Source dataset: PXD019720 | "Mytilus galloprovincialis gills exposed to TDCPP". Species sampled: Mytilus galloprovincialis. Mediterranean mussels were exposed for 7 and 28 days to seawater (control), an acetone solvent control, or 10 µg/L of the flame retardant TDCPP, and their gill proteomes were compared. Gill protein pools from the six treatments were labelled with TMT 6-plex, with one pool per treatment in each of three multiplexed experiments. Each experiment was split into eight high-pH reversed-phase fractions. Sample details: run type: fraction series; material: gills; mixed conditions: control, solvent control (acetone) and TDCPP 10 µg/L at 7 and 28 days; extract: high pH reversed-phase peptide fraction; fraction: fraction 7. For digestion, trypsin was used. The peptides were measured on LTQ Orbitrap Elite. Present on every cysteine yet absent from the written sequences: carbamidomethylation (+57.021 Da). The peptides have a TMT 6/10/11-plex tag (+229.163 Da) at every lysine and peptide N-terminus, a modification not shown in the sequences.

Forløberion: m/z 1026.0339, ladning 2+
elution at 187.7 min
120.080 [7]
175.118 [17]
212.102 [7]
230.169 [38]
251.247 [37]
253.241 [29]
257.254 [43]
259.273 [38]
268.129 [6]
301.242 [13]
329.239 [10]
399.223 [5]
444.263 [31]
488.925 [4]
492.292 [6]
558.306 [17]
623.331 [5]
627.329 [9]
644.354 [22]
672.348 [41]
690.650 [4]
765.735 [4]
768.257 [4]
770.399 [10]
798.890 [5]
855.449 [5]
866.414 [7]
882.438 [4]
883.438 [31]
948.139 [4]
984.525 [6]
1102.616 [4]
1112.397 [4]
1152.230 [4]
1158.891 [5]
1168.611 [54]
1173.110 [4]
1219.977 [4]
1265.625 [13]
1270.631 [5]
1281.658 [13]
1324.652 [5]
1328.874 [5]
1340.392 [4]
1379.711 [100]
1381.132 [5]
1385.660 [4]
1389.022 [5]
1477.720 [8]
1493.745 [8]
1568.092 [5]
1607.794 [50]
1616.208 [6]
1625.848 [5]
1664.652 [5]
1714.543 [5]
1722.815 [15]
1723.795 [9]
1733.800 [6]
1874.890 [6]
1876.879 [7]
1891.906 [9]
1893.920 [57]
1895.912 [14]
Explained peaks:
ion	m/z
imm. F	120.080
y1+	175.118
internal-NP	212.102
cleaved tag	230.169
a1+	301.242
b1+	329.239
internal-PSTL	399.223
b2+	444.263
y4+	492.292
b3+	558.306
y5+	623.331
a4+	644.354
b4+	672.348
y6+	770.399
a6+	855.449
b6-NH3+	866.414
b6+	883.438
y8+	984.525
y10+	1168.611
y11-NH3+	1265.625
b10+	1281.658
y12+	1379.711
y13+	1493.745
y14+	1607.794
y15+	1722.815
Proposed peptides:
1) VDNNPNPSTLFMFAVR | 99%
Modifications: only the fixed ones
Theoretical neutral mass: 2050.0509 Da
Backbone bonds with an ion: 10 of 15
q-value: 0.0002
Source protein: Clathrin heavy chain (MGAL_10B026917, A0A8B6GYC9)
Position in protein: 212-227
Protein's organism: Mytilus galloprovincialis
Observed mass: 2050.053 Da
Stretches of unproven order: P5-N6, P7-S8, T9-L10, F13-V15